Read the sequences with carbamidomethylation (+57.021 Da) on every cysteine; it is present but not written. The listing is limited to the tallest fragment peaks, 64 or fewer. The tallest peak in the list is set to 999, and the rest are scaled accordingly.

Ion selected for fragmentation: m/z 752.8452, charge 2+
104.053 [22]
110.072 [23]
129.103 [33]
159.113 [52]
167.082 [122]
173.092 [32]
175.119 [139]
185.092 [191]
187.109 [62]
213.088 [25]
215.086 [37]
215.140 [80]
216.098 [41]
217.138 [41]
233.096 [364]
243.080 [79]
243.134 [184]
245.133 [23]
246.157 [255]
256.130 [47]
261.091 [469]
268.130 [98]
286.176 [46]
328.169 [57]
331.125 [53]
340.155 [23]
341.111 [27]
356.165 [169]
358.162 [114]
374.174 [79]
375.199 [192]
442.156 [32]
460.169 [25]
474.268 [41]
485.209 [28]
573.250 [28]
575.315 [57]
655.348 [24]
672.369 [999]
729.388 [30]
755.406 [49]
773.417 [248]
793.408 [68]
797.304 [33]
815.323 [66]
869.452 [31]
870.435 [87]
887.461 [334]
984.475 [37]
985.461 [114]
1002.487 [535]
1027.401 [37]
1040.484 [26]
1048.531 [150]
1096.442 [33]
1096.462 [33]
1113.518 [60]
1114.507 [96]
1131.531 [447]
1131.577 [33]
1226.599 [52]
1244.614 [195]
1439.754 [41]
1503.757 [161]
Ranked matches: {"EMLEDNTPTVEAR": "99%"}
PTMs: none
Molecular formula: C61H101N17O25S
Calculated monoisotopic mass: 1503.6875 Da
Precursor mass error: -7.8 ppm
Matched intensity: 79%
From protein: Uncharacterized protein (SMACR_01372, A0A8S8ZR25)
Position in protein: 213-225
Organism: Sordaria macrospora
Neutral mass: 1503.676 Da
Residues whose order the peaks leave open: E1-M2
Peak identities: 104.05 = imm. M; 175.12 = y1; 215.14 = int. LE-CO; 216.10 = int. NT; 217.14 = int. ML-CO; 233.10 = a2; 243.08 = b2-H2O; 243.13 = int. LE; 245.13 = int. ML; 246.16 = y2; 261.09 = b2; 331.13 = int. DNT; 356.17 = b3-H2O; 358.16 = int. LED; 374.17 = b3; 375.20 = y3; 460.17 = int. EDNT; 474.27 = y4; 485.21 = b4-H2O; 575.32 = y5; 655.35 = y6-NH3; 672.37 = y6; 755.41 = y7-H2O; 773.42 = y7; 815.32 = b7-H2O; 869.45 = y8-H2O; 870.44 = y8-NH3; 887.46 = y8; 984.48 = y9-H2O; 985.46 = y9-NH3; 1002.49 = y9; 1113.52 = y10-H2O; 1114.51 = y10-NH3; 1131.53 = y10; 1226.60 = y11-H2O; 1244.61 = y11

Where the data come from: The specimen is from Sordaria macrospora. Recorded for this sample: material: mycelium; medium: Sordaria Westergaard's medium with 50 nM biotin and 40 mg/L arginine; time: 4 days growth; treatment: biotin boost 10 µM, 30 min; extract: biotin affinity purification (Strep-Tactin). Digestion was done with trypsin. These spectra were measured on Q Exactive HF. Fragment m/z values are singly charged equivalents where a charge could be assigned, and as recorded otherwise.